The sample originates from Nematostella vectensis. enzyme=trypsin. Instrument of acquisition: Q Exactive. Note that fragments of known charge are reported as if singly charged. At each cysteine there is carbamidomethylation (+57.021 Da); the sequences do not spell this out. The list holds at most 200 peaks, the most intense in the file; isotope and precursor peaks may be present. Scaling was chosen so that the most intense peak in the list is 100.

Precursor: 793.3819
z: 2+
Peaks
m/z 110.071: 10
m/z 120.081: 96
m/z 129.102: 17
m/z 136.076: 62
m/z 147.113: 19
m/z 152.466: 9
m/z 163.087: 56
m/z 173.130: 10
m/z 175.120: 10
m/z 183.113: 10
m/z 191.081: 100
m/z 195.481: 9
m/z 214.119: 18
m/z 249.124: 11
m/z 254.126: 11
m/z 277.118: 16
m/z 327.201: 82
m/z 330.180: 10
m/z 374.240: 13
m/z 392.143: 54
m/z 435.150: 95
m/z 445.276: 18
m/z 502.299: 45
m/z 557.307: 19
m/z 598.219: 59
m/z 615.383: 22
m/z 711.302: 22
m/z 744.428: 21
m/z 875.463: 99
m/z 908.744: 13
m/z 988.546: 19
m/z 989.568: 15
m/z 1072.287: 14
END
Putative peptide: (carb)-FEDYIMEIGANIK, probable, 85%
Calculated mass: 1584.7494 Da
Precursor error: -0.1 ppm
Share of listed intensity explained: 70%
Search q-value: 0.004
Protein's organism: Nematostella vectensis
Measured neutral mass: 1584.749 Da
Annotated peaks:
120.081 → imm(F)
129.102 → y1-H2O
136.076 → imm(Y)
147.113 → y1
163.087 → a1
191.081 → b1
374.240 → y3
435.150 → b3
445.276 → y4
502.299 → y5
598.219 → b4
615.383 → y6
711.302 → b5
744.428 → y7
875.463 → y8
988.546 → y9